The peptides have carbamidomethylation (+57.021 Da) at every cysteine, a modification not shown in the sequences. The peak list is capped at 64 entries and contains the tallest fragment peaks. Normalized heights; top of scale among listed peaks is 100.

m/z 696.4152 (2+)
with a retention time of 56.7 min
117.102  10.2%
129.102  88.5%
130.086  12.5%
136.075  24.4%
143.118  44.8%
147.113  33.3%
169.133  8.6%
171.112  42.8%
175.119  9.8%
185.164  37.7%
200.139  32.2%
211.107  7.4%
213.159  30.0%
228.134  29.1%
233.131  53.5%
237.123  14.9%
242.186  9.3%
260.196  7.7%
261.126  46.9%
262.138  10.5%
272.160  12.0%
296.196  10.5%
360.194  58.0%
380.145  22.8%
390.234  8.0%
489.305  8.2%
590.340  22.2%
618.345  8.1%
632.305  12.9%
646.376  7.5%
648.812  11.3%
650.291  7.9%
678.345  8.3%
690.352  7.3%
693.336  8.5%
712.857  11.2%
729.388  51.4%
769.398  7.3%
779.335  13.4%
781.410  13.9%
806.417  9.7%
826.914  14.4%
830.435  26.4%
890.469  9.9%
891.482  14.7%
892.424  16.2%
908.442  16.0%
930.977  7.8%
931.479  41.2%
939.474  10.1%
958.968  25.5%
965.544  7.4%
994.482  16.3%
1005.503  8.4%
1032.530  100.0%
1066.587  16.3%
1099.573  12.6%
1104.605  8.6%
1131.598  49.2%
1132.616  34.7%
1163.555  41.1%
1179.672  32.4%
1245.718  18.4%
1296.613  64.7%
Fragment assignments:
* 147.113 = y1+ +K
* 260.196 = y2+ +L
* 646.376 = y6+
* 965.544 = y8+ +YR
* 1066.587 = y9+ +T
* 1179.672 = y10+ +L
* 590.340 = y10++
* 213.159 = b2+ +LV
* 1245.718 = b11+
* 129.102 = y1-H2O+
* 130.086 = y1-NH3+
* 242.186 = y2-H2O+
* 185.164 = a2+
* 136.075 = immonium Y
Peptide: LVLTYRPSTTLK
Certainty: confident
Next best: -
Modified residues: none; Elemental formula: C64H110N16O18; Mass error: -1.8 ppm; Matched intensity: 24%; Bond coverage: 6 of 11; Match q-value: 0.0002; Order taken from the database: L1-V2, Y5-R6, P7-T10
Probably co-isolated: VATYDLKPEMSAYEVKDK, charge 3, m/z 696.35; its peaks: b2+ 171.112, y2+ 262.138, b3+ 272.160, y3+ 390.234, y4+ 489.305, y5+ 618.345, y6+ 781.410, y8+ 939.474, y11+ 1296.613

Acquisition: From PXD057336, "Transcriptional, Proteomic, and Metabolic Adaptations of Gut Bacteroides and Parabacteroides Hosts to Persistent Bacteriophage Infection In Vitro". The proteins underwent trypsin digestion. Spectra were acquired by HCD fragmentation; the instrument was Orbitrap Exploris 480.